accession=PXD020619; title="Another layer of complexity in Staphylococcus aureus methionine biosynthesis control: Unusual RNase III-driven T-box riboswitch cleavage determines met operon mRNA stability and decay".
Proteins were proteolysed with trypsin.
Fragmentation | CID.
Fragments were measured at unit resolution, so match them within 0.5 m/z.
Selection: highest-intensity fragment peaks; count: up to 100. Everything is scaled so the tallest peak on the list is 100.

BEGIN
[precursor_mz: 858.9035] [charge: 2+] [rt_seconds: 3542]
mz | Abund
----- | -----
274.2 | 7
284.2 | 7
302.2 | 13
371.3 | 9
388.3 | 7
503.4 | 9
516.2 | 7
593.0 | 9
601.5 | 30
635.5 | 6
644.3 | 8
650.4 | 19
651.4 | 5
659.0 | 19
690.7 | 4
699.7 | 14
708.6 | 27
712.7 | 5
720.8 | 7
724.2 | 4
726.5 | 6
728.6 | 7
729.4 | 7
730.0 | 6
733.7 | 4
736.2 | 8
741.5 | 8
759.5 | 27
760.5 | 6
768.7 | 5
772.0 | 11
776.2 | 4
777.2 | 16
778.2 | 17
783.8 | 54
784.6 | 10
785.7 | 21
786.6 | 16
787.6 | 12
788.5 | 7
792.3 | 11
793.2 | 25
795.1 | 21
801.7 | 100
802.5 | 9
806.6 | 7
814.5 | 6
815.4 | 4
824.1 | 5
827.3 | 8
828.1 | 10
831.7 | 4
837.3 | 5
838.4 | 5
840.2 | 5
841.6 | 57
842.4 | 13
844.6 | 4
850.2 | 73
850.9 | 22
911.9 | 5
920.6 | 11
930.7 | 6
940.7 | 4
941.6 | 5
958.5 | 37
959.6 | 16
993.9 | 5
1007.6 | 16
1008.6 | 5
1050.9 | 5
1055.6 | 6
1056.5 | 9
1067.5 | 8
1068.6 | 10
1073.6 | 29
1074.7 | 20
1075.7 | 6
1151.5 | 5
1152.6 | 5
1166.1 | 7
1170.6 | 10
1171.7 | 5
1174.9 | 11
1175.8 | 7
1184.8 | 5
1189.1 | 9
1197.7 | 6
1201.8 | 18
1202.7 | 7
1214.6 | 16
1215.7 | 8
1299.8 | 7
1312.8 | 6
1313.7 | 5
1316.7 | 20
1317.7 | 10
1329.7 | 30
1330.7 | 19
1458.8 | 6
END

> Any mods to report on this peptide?
None.

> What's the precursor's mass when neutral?
Multiplying (m/z − 1.00728) by 2 gives a neutral mass of 1715.792 Da.

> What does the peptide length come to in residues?
A total of 14 residues.

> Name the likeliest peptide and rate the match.
DWVDKDGNHFDQLK
How sure: firm, 99%

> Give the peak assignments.
274.2 [a2] | 284.2 [b2-H2O] | 302.2 [b2] | 371.3 [y3-NH3] | 388.3 [y3] | 503.4 [y4] | 516.2 [b4] | 601.5 [y10(2+)] | 644.3 [b5] | 650.4 [y5] | 651.4 [y5+i] | 659.0 [y11(2+)] | 708.6 [y12(2+)] | 741.5 [b6-H2O] | 759.5 [b6] | 760.5 [b6+i] | 801.7 [y13(2+)] | 850.2 [p-H2O(2+)] | 941.6 [y8-NH3] | 958.5 [y8] | 959.6 [y8+i] | 1055.6 [y9-H2O] | 1056.5 [y9-NH3] | 1067.5 [b9] | 1073.6 [y9] | 1074.7 [y9+i] | 1201.8 [y10] | 1202.7 [y10+i] | 1214.6 [b10] | 1215.7 [b10+i] | 1316.7 [y11] | 1317.7 [y11+i] | 1329.7 [b11] | 1330.7 [b11+i]

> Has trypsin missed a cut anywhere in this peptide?
The chain stayed uncut after K5, which makes 1.

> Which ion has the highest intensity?
Peak m/z 801.7 -> y13(2+): the last 13 residues (WVDKDGNHFDQLK), charge 2+.

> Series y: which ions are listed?
y3, y4, y5, y8, y9, y10, y11, y12 and y13.